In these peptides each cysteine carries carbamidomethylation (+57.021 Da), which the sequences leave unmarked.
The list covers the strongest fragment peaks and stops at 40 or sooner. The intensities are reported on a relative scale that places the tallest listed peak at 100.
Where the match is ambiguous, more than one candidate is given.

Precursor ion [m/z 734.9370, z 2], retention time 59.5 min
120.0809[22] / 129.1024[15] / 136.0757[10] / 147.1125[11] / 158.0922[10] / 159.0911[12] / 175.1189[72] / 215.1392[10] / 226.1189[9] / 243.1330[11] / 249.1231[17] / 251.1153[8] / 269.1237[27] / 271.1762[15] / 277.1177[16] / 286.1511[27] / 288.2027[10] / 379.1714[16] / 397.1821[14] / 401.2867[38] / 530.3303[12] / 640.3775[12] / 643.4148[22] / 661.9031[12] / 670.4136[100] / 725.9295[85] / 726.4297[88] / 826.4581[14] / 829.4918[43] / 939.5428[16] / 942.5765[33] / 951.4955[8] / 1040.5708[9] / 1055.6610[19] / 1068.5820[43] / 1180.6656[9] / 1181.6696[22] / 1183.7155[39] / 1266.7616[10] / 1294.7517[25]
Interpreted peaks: 175.1189 = y1, 288.2027 = y2, 401.2867 = y3, 530.3303 = y4, 643.4148 = y5, 829.4918 = y6, 942.5765 = y7, 1055.6610 = y8, 1183.7155 = y9, 670.4136 = y10(2+), 286.1511 = b2, 640.3775 = b5, 826.4581 = b6, 939.5428 = b7, 1068.5820 = b8, 1181.6696 = b9, 1294.7517 = b10, 158.0922 = y1-NH3, 271.1762 = y2-NH3, 661.9031 = y10-NH3(2+), 269.1237 = b2-NH3, 397.1821 = b3-NH3, 1266.7616 = a10, 725.9295 = precursor-H2O(2+), 215.1392 = int LE-CO, 243.1330 = int LE, 159.0911 = imm. W, 726.4297 = precursor-H2O(2+) M+1
Putative peptide: ERQLLWLELLR (prob. 0.99)
Modifications: none
Theoretical neutral mass: 1467.8562 Da
Taxon: Homo sapiens
Residues whose order the peaks leave open: none

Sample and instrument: The sample originates from Homo sapiens. The enzyme used for digestion was trypsin. The fragments were produced by HCD.